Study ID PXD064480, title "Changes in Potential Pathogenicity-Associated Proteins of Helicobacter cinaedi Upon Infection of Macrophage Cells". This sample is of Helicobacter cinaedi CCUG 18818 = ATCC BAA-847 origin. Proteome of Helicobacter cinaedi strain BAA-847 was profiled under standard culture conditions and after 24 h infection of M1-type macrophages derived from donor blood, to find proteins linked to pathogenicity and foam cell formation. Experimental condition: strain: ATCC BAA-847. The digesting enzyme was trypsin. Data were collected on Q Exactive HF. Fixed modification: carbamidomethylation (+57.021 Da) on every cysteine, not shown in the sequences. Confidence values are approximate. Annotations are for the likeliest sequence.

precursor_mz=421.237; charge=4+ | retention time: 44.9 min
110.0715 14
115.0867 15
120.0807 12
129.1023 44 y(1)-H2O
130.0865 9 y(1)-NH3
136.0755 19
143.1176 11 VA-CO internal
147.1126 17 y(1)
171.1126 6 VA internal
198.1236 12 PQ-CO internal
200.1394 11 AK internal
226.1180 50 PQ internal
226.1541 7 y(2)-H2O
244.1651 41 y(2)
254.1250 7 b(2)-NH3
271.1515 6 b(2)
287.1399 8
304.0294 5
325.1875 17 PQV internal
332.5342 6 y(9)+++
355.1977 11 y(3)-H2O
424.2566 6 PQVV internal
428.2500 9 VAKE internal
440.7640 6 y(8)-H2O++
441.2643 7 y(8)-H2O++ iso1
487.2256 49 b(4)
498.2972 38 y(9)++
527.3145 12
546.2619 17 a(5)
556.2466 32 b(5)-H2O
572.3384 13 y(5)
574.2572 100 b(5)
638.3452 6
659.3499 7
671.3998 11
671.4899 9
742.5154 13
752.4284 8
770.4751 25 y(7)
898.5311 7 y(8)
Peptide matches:
1) NRTDSIPQVVAKEPK - secure
Mods: none
Intensity explained: 80%
Bonds covered: 9 of 14
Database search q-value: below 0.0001
Order not shown by the fragments: N1-R2, T3-D4, A11-E13